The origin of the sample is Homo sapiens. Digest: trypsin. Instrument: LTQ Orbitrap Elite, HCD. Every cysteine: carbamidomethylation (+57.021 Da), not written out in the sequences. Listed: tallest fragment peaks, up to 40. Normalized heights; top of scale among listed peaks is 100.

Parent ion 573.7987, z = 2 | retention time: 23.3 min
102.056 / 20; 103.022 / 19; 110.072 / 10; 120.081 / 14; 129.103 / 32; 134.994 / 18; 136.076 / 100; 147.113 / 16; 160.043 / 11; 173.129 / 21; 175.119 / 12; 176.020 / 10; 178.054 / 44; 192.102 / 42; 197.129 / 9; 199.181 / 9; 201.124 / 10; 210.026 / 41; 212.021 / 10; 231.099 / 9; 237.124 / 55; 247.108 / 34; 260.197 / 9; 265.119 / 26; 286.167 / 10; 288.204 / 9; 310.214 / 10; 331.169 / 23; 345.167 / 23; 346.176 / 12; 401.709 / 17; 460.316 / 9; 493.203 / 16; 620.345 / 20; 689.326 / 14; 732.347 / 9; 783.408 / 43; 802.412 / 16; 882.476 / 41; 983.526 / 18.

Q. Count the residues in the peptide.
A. 9 residues long.

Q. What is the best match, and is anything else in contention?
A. YTVYCSLIK (confident, 99%)

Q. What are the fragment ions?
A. {"129.103": "y1-H2O", "136.076": "imm(Y)", "147.113": "y1", "173.129": "internal TV-CO", "201.124": "internal TV", "237.124": "a2", "247.108": "b2-H2O", "260.197": "y2", "265.119": "b2", "346.176": "b3-H2O", "460.316": "y4", "620.345": "y5", "783.408": "y6", "882.476": "y7", "983.526": "y8"}

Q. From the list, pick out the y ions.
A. y1, y2, y4, y5, y6, y7 and y8.

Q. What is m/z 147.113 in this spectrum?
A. The peak at m/z 147.113 is assigned to y1, which represents the last residue (K), charge 1+.

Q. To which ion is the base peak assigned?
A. m/z 136.076 corresponds to imm(Y), i.e. the immonium ion of tyrosine.